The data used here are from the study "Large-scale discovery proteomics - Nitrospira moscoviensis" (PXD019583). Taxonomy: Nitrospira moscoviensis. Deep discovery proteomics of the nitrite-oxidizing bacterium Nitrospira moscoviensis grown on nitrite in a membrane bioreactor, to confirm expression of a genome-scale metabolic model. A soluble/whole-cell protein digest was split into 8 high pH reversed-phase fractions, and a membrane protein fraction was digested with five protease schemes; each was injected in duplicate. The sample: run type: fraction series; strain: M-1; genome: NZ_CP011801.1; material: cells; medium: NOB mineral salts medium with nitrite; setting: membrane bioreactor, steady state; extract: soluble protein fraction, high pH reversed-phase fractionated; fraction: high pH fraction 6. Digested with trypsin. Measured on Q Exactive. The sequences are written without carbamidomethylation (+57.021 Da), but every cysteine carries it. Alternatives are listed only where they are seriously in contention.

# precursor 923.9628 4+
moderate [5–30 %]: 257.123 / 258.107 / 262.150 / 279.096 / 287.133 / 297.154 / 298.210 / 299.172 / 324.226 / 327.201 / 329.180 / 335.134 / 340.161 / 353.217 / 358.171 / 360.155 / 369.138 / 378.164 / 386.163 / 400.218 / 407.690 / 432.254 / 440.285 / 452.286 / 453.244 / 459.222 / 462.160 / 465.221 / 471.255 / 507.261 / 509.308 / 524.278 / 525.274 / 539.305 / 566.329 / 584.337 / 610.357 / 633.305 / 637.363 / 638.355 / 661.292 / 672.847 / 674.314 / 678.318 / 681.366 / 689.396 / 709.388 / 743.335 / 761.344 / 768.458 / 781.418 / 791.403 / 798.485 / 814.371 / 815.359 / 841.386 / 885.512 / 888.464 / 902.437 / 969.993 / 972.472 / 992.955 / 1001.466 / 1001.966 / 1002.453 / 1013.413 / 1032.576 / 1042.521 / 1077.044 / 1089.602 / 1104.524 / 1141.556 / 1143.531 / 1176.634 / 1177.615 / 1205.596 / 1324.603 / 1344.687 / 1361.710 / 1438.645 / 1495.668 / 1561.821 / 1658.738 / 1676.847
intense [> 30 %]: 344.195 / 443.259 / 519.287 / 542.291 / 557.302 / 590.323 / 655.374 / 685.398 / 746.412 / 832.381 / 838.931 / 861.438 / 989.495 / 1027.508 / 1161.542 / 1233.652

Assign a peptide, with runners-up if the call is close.
VIMDSQSAPLLQGAEVDYVDSLQGSGFSIKNPQAK 99%

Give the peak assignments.
257.123 internal QGA, 258.107 internal GAE, 287.133 internal QSA, 297.154 internal PQA, 299.172 internal LQG, 324.226 internal PLL, 329.180 y3-NH3, 340.161 internal NPQ, 344.195 b3, 360.155 internal IMD, 378.164 internal VDY, 386.163 internal QGAE, 443.259 y4, 452.286 internal PLLQ, 459.222 b4, 462.160 internal MDSQ, 509.308 internal PLLQG, 557.302 y5, 672.847 y13-NH3^2, 674.314 b6, 681.366 y13^2, 685.398 y6, 743.335 b7-H2O, 761.344 b7, 781.418 y15^2, 798.485 y7, 814.371 b8-H2O, 815.359 b8-NH3, 832.381 b8, 838.931 y16^2, 885.512 y8, 888.464 y17^2, 969.993 y18^2, 1027.508 y19^2, 1032.576 y9, 1042.521 b10, 1077.044 y20^2, 1089.602 y10, 1141.556 y21^2, 1176.634 y11, 1205.596 y23^2, 1233.652 y12, 1344.687 y13-NH3, 1361.710 y13, 1561.821 y15, 1676.847 y16

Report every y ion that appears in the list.
y4, y5, y6, y7, y8, y9, y10, y11, y12, y13, y15, y16, y17, y18, y19, y20, y21 and y23.

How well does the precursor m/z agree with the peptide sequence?
The calculated m/z is 923.9674, so the error is -4.9 ppm.